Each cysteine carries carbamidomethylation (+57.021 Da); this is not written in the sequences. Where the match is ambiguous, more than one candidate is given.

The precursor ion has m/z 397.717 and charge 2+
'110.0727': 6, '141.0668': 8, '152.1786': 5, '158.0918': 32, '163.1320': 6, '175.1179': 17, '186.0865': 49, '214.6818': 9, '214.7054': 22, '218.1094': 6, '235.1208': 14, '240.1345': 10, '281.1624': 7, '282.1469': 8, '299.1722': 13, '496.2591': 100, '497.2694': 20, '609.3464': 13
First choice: NAIPHSR
Conf.: strong
Modified residues: none
Chemical formula: C33H55N13O10
Explained intensity: 71%
Taxon: Mycobacterium tuberculosis
Observed mass: 793.419 Da
Peak labels:
mz,ion
110.07,imm(H)
158.09,a2
175.12,y1
186.09,b2
281.16,b3-H2O
282.15,b3-NH3
299.17,b3
496.26,y4
609.35,y5

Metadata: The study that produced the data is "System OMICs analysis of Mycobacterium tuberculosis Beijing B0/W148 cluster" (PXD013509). The sample was prepared from Mycobacterium tuberculosis. Cells grown statically in Middlebrook 7H9 with OADC, bead-beating lysis, SDS/DTT, 1D SDS-PAGE, in-gel trypsin digestion (fractionated or total load), C18 cleanup; nano-LC C18 with Q Exactive HF, data-dependent top-25 HCD. Sample conditions: material: cells; medium: Middlebrook 7H9 with OADC; extract: whole-cell lysate, in-gel trypsin digest. The protease here was trypsin.